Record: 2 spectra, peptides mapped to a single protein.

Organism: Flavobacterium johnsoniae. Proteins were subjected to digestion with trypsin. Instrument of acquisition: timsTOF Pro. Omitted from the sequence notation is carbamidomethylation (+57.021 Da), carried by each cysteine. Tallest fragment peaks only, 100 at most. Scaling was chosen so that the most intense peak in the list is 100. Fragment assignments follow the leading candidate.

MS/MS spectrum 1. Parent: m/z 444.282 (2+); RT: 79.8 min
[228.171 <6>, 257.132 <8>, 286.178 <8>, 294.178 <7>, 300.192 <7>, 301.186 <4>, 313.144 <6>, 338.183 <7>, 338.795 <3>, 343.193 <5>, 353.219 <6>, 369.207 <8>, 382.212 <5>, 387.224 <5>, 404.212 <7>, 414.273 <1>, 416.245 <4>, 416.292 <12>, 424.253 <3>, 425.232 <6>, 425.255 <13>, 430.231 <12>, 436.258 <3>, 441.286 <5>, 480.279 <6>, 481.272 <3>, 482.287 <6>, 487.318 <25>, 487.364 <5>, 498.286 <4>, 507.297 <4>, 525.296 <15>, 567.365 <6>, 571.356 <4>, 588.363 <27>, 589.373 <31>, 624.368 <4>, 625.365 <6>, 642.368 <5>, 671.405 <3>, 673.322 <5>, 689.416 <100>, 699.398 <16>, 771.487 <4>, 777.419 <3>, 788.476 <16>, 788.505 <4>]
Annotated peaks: 416.292 y4; 487.318 y5; 588.363 y6; 689.416 y7; 788.476 y8; 300.192 b3; 642.368 b7; 286.178 y3-NH3; 571.356 y6-NH3; 671.405 y7-H2O; 624.368 b7-H2O; 343.193 int. TALG
Ranking: {"VVTTALGVK": "very strong"}

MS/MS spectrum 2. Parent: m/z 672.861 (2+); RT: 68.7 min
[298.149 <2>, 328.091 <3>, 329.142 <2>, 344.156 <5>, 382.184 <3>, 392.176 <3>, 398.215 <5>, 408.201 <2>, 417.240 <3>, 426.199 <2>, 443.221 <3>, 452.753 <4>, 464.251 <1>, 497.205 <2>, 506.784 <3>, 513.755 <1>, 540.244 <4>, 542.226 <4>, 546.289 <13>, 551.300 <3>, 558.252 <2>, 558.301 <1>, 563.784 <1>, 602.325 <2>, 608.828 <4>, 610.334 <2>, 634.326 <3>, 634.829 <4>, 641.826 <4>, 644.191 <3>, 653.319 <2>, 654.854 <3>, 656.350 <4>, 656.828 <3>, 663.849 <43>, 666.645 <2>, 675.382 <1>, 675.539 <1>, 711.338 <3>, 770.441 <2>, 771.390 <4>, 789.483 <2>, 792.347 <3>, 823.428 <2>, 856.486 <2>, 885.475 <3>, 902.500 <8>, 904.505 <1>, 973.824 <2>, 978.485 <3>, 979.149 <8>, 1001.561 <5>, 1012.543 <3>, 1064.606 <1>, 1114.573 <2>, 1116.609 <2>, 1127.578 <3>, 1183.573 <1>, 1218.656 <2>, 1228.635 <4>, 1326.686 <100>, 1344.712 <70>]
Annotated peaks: 417.240 y3; 546.289 y4; 902.500 y7; 1001.561 y8; 558.301 y9²⁺; 608.828 y10²⁺; 344.156 b3; 443.221 b4; 558.252 b5; 770.441 y6-NH3; 885.475 y7-NH3; 426.199 b4-NH3; 540.244 b5-H2O; 653.319 b6-H2O; 663.849 parent-H2O²⁺; 1344.712 parent
Ranking: {"QTNVDIKELER": "very strong"}

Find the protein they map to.
SusC-like TonB-dependent receptor (Fjoh_0403, A5FMY7).

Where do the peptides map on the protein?
VVTTALGVK (105-113), QTNVDIKELER (447-457).

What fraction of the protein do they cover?
In residues: 20 of 1083, or 2%.